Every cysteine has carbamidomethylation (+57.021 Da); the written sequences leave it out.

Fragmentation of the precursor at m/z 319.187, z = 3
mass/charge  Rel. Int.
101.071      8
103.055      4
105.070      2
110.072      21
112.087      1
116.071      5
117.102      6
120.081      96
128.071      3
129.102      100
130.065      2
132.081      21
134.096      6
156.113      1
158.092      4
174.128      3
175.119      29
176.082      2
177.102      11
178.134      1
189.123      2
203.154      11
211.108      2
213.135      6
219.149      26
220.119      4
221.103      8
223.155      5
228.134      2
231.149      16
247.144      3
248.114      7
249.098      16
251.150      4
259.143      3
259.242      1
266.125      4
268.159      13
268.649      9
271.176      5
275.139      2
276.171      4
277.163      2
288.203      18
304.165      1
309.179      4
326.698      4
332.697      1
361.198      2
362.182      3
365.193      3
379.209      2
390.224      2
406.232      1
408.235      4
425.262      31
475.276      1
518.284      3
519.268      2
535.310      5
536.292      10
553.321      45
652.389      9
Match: FVGHQVLR
Reliability: 0.35
Other possibilities: other (0.65)
Peak annotations: immonium Q 101.071; immonium H 110.072; immonium R-NH3 112.087; immonium F 120.081; y1-NH3 158.092; y1 175.119; a2 219.149; b2 247.144; y2-NH3 271.176; a3 276.171; y2 288.203; b3 304.165; y5^2+ 326.698; int. HQV 365.193; y5 652.389

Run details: The specimen is from Rattus norvegicus. Sample conditions: method: nanoLC-MS/MS, data-dependent acquisition, label-free. The enzyme used for digestion was trypsin.